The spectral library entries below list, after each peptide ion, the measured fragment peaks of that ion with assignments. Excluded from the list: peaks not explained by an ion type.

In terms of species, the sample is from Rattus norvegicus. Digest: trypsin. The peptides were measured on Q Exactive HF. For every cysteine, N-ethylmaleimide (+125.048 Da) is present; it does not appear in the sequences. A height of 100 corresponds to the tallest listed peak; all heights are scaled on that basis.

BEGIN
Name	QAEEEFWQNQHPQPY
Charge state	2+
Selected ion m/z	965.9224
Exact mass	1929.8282
159.091/9.44 imm(W)
172.108/19.88 a2
182.093/15.47 b2-H2O
183.077/21.22 b2-NH3
200.103/34.86 b2
226.118/51.90 internal PQ
241.082/36.67 internal EE-H2O
259.092/45.45 internal EE
279.133/100.00 y2
312.116/36.90 b3-NH3
329.145/23.67 b3
363.178/9.47 internal QHP
380.165/14.61 internal NQH
406.160/10.85 internal EEF
440.178/17.59 b4-H2O
441.165/27.42 b4-NH3
504.245/32.71 y4
508.226/12.72 internal QNQH
569.223/14.84 b5-H2O
570.203/31.11 b5-NH3
641.309/17.82 y5
734.314/11.83 b6
818.356/10.65 b13-NH3 2+
883.408/31.38 y7
994.432/33.32 y8-NH3
1011.459/25.86 y8
1197.543/54.34 y9
1344.618/26.96 y10
1409.595/11.96 b11-H2O
1410.580/12.05 b11-NH3
1602.715/12.14 y12
END
Probability: 0.99

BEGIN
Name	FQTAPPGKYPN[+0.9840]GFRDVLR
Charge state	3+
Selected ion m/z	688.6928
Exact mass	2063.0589
175.119/51.61 y1
259.110/15.80 b2-NH3
276.134/46.08 b2
283.177/7.01 internal PGK
359.171/27.11 b3-H2O
377.180/16.18 b3
380.230/12.42 internal PPGK
387.270/17.52 y3
430.211/9.35 b4-H2O
431.748/34.24 y7 2+
446.242/6.79 internal PGKY
619.323/8.36 y10 2+
683.359/6.21 y11 2+
711.879/13.26 y12 2+
751.901/6.07 y13-NH3 2+
760.404/52.73 y13 2+
799.927/36.43 y14-H2O 2+
800.424/44.14 y14-NH3 2+
808.930/100.00 y14 2+
862.492/27.73 y7
886.456/6.72 y16-NH3 2+
894.974/37.67 y16 2+
END
Probability: 0.98